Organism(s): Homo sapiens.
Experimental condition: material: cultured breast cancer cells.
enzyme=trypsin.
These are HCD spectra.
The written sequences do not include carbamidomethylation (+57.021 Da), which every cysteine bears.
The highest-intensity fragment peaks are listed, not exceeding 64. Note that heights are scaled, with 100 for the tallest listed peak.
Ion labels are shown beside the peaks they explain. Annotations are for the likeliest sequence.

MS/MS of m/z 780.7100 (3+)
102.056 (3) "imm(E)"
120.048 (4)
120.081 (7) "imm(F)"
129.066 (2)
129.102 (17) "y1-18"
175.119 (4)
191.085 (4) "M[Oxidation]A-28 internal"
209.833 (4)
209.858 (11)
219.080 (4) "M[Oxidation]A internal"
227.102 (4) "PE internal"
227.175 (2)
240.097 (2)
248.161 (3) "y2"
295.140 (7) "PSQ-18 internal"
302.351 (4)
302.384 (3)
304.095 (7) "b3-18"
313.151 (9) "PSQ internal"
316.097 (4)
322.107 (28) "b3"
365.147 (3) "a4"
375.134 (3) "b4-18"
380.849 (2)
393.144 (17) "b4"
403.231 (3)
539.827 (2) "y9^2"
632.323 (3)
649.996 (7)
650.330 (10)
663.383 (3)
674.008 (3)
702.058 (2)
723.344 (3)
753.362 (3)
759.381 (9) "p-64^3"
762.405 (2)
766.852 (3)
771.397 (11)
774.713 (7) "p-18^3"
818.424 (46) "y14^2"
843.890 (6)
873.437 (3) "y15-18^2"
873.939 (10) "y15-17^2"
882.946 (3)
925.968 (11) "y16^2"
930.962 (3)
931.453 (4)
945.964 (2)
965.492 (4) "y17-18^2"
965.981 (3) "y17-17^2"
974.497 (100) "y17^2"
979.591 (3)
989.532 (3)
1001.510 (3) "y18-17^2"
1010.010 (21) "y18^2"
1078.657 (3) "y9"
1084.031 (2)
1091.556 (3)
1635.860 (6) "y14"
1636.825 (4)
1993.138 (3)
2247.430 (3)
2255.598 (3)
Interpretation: SSM[Oxidation]APSQPEESDVFLRAPFTK [90%]
Molecular formula: C102H158N26O35S; Calculated monoisotopic mass: 2339.1104 Da; Error: -0.9 ppm; Share of listed intensity explained: 72%; Bonds covered: 6 of 20; Protein's organism: Homo sapiens; Observed mass: 2339.108 Da; Order not fixed by the main ion series: S1-M3, S6-Q7, P8-D12, V13-F19, T20-K21